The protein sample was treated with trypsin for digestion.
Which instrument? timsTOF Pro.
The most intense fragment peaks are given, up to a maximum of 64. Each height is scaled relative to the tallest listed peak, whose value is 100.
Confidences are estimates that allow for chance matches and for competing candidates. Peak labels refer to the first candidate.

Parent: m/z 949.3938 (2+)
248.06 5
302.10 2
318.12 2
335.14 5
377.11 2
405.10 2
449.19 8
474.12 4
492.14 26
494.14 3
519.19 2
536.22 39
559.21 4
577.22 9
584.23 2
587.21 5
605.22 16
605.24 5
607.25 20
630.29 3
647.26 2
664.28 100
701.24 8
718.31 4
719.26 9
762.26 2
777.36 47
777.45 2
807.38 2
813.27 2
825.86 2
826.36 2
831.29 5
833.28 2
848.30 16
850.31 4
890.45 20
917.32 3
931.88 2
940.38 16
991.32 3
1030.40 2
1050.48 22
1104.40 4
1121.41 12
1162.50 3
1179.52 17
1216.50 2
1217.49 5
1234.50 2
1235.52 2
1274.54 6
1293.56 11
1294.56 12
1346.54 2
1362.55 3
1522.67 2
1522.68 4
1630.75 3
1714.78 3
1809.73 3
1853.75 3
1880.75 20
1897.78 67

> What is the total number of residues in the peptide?
16 residues long.

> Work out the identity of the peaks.
449.19: y3 +NC[Carbamidomethyl]R, 536.22: y4 +S, 607.25: y5 +A, 664.28: y6 +G, 777.36: y7 +L, 890.45: y8 +L, 1050.48: y9 +C[Carbamidomethyl], 1179.52: y10 +E, 1293.56: y11 +N, 825.86: y14++ +EDI, 377.11: b3 +SC[Carbamidomethyl]E, 492.14: b4 +D, 605.22: b5 +I, 719.26: b6 +N, 848.30: b7 +E, 1121.41: b9 +C[Carbamidomethyl]L, 1234.50: b10 +L, 1362.55: b12 +GA, 318.12: y2-NH3, 519.19: y4-NH3, 474.12: b4-H2O, 587.21: b5-H2O, 831.29: b7-NH3, 1216.50: b10-H2O, 577.22: a5, 940.38: parent-H2O++, 1897.78: parent, 405.10: int C[Carbamidomethyl]ED, 1294.56: y11 isotope

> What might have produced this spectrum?
SC[Carbamidomethyl]EDINEC[Carbamidomethyl]LLGASNC[Carbamidomethyl]R (0.99)